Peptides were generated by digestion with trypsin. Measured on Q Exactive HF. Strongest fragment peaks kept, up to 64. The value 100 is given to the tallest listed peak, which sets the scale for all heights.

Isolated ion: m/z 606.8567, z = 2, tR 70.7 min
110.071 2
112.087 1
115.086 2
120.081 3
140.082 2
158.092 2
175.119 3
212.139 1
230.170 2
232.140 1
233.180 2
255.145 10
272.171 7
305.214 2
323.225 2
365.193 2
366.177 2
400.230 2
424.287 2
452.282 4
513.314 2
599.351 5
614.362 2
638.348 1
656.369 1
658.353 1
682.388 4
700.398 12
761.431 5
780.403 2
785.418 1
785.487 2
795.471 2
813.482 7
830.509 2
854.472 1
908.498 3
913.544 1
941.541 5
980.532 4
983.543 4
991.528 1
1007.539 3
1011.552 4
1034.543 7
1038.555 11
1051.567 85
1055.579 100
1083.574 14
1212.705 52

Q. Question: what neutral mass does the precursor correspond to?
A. 1211.699 Da. Working: subtract the proton mass 1.00728 from the m/z, then multiply by 2.

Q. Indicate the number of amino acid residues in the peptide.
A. It has 7 residues.

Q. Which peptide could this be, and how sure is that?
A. [TMTpro]-FFTLQPR
Estimated probability: 99%
Close rivals: none

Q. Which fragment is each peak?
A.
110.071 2 ?
112.087 1 imm(R-NH3)
115.086 2 ?
120.081 3 imm(F)
140.082 2 ?
158.092 2 y1-NH3
175.119 3 y1
212.139 1 ?
230.170 2 ?
232.140 1 ?
233.180 2 ?
255.145 10 y2-NH3
272.171 7 y2
305.214 2 intact tag
323.225 2 ?
365.193 2 ?
366.177 2 ?
400.230 2 y3
424.287 2 a1
452.282 4 b1
513.314 2 y4
599.351 5 b2
614.362 2 y5
638.348 1 ?
656.369 1 ?
658.353 1 ?
682.388 4 b3-H2O
700.398 12 b3
761.431 5 y6
780.403 2 ?
785.418 1 ?
785.487 2 a4
795.471 2 b4-H2O
813.482 7 b4
830.509 2 ?
854.472 1 ?
908.498 3 ?
913.544 1 a5
941.541 5 b5
980.532 4 ?
983.543 4 ?
991.528 1 ?
1007.539 3 ?
1011.552 4 ?
1034.543 7 ?
1038.555 11 ?
1051.567 85 ?
1055.579 100 ?
1083.574 14 ?
1212.705 52 prec

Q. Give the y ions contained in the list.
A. y1, y2, y3, y4, y5 and y6.

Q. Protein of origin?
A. Neurocan core protein (Ncan, P55067), residues 59 to 65.